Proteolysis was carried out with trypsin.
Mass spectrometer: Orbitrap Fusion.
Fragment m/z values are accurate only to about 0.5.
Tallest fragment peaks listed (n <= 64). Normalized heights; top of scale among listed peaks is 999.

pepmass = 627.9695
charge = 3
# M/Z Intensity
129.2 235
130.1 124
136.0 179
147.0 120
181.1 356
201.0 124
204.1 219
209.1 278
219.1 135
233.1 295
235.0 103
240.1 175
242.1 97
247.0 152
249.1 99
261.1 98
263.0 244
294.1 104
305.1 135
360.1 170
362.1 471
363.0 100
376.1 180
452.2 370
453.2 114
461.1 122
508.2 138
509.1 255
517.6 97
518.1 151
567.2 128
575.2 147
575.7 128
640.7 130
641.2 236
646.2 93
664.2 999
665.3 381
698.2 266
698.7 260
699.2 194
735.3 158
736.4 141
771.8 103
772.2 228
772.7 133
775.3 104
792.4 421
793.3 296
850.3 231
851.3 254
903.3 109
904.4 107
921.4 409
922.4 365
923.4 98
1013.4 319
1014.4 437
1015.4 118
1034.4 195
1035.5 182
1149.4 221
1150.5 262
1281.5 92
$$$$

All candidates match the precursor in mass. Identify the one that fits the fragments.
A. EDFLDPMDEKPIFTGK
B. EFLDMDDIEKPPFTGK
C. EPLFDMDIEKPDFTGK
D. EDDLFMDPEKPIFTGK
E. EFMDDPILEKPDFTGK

Candidate C. In terms of matched b and y ions, the counts are 6 for A, 7 for B, 16 for C, 6 for D and 12 for E.

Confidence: 99%
Fragment assignments:
- y6, 664.2
- y7, 792.4
- y8, 921.4
- y6 isotope, 665.3
- y4, 452.2
- b2-H2O, 209.1
- y12 2+, 698.2
- y11 2+, 641.2
- y10, 1149.4
- y2, 204.1
- y9, 1034.4
- y10 2+, 575.2
- y3, 305.1
- y5, 567.2
- y8 2+, 461.1
- y1, 147.0
- y4 isotope, 453.2
- y8-H2O, 903.3
- y7-NH3, 775.3
- y13 2+, 771.8
- y9 2+, 517.6
- y6-H2O, 646.2